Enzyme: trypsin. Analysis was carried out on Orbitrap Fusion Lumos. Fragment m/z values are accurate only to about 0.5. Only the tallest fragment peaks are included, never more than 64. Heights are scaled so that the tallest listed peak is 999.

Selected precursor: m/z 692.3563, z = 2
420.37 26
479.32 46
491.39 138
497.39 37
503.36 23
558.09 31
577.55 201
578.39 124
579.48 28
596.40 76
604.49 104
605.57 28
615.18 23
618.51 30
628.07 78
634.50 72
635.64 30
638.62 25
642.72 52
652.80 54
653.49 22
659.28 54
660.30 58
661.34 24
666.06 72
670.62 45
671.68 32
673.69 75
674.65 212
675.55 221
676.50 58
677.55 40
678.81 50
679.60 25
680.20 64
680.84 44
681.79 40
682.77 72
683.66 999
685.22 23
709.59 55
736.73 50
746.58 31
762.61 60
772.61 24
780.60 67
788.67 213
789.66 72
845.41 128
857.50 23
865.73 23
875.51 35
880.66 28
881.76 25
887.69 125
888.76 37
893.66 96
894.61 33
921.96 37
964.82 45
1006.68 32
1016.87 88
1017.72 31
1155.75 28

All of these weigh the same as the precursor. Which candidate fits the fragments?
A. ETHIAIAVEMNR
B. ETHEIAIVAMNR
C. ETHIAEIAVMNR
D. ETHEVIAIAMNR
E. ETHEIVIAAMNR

The peptide is ETHEVIAIAMNR (D). Tally of matched b and y ions: 7 for A, 11 for B, 8 for C, 15 for D and 12 for E.

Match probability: 0.99
Matched peaks:
420.37  y3
491.39  y4
604.49  y5
675.55  y6
788.67  y7
887.69  y8
1016.87  y9
577.55  y10^2
497.39  b4
596.40  b5
709.59  b6
780.60  b7
893.66  b8
964.82  b9
479.32  b4-18
762.61  b7-18
683.66  prec-18^2
605.57  y5 isotope
676.50  y6 isotope
789.66  y7 isotope
888.76  y8 isotope
894.61  b8 isotope
1017.72  y9 isotope